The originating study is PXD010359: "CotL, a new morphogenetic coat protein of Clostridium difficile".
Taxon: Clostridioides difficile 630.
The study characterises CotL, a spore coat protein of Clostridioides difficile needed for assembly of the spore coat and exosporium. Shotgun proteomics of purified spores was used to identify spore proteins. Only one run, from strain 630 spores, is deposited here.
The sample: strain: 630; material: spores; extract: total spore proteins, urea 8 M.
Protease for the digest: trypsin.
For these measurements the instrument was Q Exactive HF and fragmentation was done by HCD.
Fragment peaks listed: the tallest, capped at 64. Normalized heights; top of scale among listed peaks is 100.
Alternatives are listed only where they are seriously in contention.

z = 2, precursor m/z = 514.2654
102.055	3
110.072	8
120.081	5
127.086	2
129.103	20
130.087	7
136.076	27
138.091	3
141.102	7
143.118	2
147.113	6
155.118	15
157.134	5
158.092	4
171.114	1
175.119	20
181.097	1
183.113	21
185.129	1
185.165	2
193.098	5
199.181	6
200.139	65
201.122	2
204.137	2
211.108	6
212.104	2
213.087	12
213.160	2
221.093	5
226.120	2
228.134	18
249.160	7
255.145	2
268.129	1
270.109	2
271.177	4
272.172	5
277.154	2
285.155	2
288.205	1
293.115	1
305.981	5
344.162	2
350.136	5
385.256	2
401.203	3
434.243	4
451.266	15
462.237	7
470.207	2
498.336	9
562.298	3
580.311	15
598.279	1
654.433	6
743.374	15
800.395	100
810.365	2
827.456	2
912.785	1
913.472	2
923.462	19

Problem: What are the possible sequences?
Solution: NLGYEYLR - near certain

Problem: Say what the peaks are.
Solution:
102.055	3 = E immonium
110.072	8 = n/a
120.081	5 = n/a
127.086	2 = n/a
129.103	20 = n/a
130.087	7 = n/a
136.076	27 = Y immonium
138.091	3 = n/a
141.102	7 = n/a
143.118	2 = internal-LG-CO
147.113	6 = n/a
155.118	15 = n/a
157.134	5 = n/a
158.092	4 = y1-NH3
171.114	1 = internal-LG
175.119	20 = y1
181.097	1 = n/a
183.113	21 = n/a
185.129	1 = n/a
185.165	2 = n/a
193.098	5 = internal-GY-CO
199.181	6 = n/a
200.139	65 = a2
201.122	2 = n/a
204.137	2 = n/a
211.108	6 = b2-NH3
212.104	2 = n/a
213.087	12 = n/a
213.160	2 = n/a
221.093	5 = internal-GY
226.120	2 = n/a
228.134	18 = b2
249.160	7 = internal-YL-CO
255.145	2 = n/a
268.129	1 = b3-NH3
270.109	2 = n/a
271.177	4 = y2-NH3
272.172	5 = n/a
277.154	2 = internal-YL
285.155	2 = b3
288.205	1 = y2
293.115	1 = internal-YE
305.981	5 = n/a
344.162	2 = n/a
350.136	5 = internal-GYE
385.256	2 = n/a
401.203	3 = n/a
434.243	4 = y3-NH3
451.266	15 = y3
462.237	7 = n/a
470.207	2 = n/a
498.336	9 = n/a
562.298	3 = y4-H2O
580.311	15 = y4
598.279	1 = n/a
654.433	6 = n/a
743.374	15 = y5
800.395	100 = y6
810.365	2 = n/a
827.456	2 = n/a
912.785	1 = n/a
913.472	2 = y7
923.462	19 = n/a

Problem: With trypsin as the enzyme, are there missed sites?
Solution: There are none.

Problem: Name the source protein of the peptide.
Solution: DNA primase (dnaG, Q18BX2), residues 133 to 140.

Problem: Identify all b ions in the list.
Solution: b2 and b3.